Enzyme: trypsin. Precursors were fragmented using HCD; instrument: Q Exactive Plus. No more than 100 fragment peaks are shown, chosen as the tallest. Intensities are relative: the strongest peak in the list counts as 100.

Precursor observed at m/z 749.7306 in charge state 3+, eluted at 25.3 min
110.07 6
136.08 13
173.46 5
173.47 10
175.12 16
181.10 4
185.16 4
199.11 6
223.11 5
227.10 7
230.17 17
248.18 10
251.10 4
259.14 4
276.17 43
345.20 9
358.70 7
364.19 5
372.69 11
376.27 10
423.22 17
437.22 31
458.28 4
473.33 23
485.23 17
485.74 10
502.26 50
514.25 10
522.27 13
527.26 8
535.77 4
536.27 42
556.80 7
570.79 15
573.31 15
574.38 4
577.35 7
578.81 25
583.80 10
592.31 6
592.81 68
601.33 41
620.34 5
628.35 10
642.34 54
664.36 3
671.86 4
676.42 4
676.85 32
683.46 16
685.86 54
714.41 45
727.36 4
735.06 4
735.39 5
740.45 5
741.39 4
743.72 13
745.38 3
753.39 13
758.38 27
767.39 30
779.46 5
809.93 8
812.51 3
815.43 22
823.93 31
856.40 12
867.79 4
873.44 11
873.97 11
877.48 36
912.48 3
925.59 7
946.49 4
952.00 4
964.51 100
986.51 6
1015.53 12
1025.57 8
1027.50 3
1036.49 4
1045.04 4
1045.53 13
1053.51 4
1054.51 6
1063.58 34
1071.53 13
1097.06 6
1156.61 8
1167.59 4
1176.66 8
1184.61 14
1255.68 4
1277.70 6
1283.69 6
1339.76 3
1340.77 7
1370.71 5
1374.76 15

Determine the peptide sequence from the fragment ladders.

The precursor's neutral mass is 2246.170 Da, given m/z 749.7306 and charge 3+.

The y ions, taken from the C-terminus, build up from water plus a proton (19.018):
y1 175.12: +156.10 = R
y2 276.17: +101.05 = T
y4 502.26: +226.09 = a gap that fits E + P (order open)
y5 601.33: +99.07 = V
y6 714.41: +113.08 = L/I
y7 877.48: +163.07 = Y
y8 964.51: +87.03 = S
y9 1063.58: +99.07 = V
y10 1176.66: +113.08 = L/I
y11 1277.70: +101.04 = T
y12 1374.76: +97.06 = P
MH+ - last y ion: 872.42 = unidentified residues

Starting from a proton (1.007), the b series reads from the N-terminus:
b1 345.20: +344.19 = D with the terminal +229.16
b? 1071.53: +726.33 = unidentified residues
b? 1184.61: +113.08 = L/I
b? 1283.69: +99.08 = V
b? 1370.71: +87.02 = S

The complement of y 1374.76 lies 528.22 from b 345.20: unidentified residues

That gives (tmt)-D[gap 528.22]PTLVSYLV[gap 226.09]TR; these steps do not settle the rest. Read L as L or I.

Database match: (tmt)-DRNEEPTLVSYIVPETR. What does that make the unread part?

- RNEE: calculated 528.229, observed 528.22
- PE: calculated 226.095, observed 226.09
Its calculated mass is 2246.175 Da, and the precursor gives 2246.170.

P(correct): 0.99
Ions assigned: 136.08: immonium Y; 175.12: y1; 181.10: int. PT-H2O; 199.11: int. PT; 223.11: int. SY-CO; 227.10: int. EP; 230.17: intact tag; 251.10: int. SY; 259.14: y2-NH3; 276.17: y2; 345.20: b1; 364.19: int. SYI; 372.69: b4²⁺; 437.22: b5²⁺; 485.23: y4-NH3; 485.74: b6²⁺; 502.26: y4; 527.26: b7-H2O²⁺; 536.27: b7²⁺; 583.80: b8-H2O²⁺; 592.81: b8²⁺; 601.33: y5; 642.34: b9²⁺; 676.85: b10-H2O²⁺; 685.86: b10²⁺; 714.41: y6; 727.36: b4-NH3; 743.72: precursor-H2O³⁺; 758.38: b11-H2O²⁺; 767.39: b11²⁺; 823.93: b12²⁺; 856.40: b5-NH3; 877.48: y7; 946.49: y8-H2O; 952.00: y16²⁺; 964.51: y8; 986.51: b15²⁺; 1053.51: b7-H2O; 1054.51: b7-NH3; 1063.58: y9; 1071.53: b7; 1156.61: a8; 1167.59: b8-NH3; 1176.66: y10; 1184.61: b8; 1255.68: a9; 1277.70: y11; 1283.69: b9; 1370.71: b10; 1374.76: y12